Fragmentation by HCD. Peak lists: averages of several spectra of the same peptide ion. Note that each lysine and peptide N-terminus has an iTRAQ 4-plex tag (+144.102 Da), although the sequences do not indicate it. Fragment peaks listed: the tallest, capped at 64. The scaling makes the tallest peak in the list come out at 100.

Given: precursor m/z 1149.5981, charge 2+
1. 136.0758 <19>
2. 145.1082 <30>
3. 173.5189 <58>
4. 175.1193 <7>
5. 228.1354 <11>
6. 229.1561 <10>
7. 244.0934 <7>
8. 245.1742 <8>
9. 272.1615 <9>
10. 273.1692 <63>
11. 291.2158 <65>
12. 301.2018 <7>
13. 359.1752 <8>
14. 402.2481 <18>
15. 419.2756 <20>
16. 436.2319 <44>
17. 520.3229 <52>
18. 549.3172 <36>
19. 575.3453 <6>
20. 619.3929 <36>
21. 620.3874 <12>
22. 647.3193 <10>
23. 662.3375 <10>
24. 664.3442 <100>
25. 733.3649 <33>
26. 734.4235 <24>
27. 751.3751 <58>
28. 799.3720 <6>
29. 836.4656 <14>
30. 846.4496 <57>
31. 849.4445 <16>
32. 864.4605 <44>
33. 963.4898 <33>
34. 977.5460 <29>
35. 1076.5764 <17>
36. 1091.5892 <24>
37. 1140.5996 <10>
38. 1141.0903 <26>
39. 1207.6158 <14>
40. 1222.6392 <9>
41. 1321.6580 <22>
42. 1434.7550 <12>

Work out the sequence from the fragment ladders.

For the precursor at m/z 1149.5981 in charge state 2+, the neutral mass is 2297.182 Da.

y series, C-terminal end first, starting from the mass of water plus a proton (19.018):
y1 291.2158: +272.1980 = K(+144.10)
y2 419.2756: +128.0598 = Q
y3 520.3229: +101.0473 = T
y4 619.3929: +99.0700 = V
y5 734.4235: +115.0306 = D
y6 849.4445: +115.0210 = D
y7 963.4898: +114.0453 = N
y8 1076.5764: +113.0866 = L/I
y9 1207.6158: +131.0394 = M
y10 1321.6580: +114.0422 = N
y11 1434.7550: +113.0970 = L/I
From the final y ion to the whole peptide (MH+): 863.43 = a gap, left open

b series, reading in from the N-terminus, initial value a proton (1.007):
b1 273.1692: +272.1619 = Q with the terminal +144.10
b2 436.2319: +163.0627 = Y
b3 549.3172: +113.0853 = L/I
b4 664.3442: +115.0270 = D
b5 751.3751: +87.0309 = S
b6 864.4605: +113.0854 = L/I
b7 977.5460: +113.0855 = L/I
b8 1091.5892: +114.0432 = N
b9 1222.6392: +131.0500 = M

Match = QYLDSLINMINDDVTQK, mass (calc.) = 2297.182 Da. These steps cannot tell L from I.

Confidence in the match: firm, 99%
Peaks accounted for: 136.0758 -> Y immonium, 145.1082 -> tag ion, 228.1354 -> internal IN, 245.1742 -> a1+, 273.1692 -> b1+, 291.2158 -> y1+, 359.1752 -> internal INM, 402.2481 -> y2-NH3+, 419.2756 -> y2+, 436.2319 -> b2+, 520.3229 -> y3+, 549.3172 -> b3+, 619.3929 -> y4+, 620.3874 -> y4+ M+1, 647.3193 -> b4-NH3+, 664.3442 -> b4+, 733.3649 -> b5-H2O+, 734.4235 -> y5+, 751.3751 -> b5+, 836.4656 -> a6+, 846.4496 -> b6-H2O+, 849.4445 -> y6+, 864.4605 -> b6+, 963.4898 -> y7+, 977.5460 -> b7+, 1076.5764 -> y8+, 1091.5892 -> b8+, 1140.5996 -> parent-H2O++, 1141.0903 -> parent-NH3++, 1207.6158 -> y9+, 1222.6392 -> b9+, 1321.6580 -> y10+, 1434.7550 -> y11+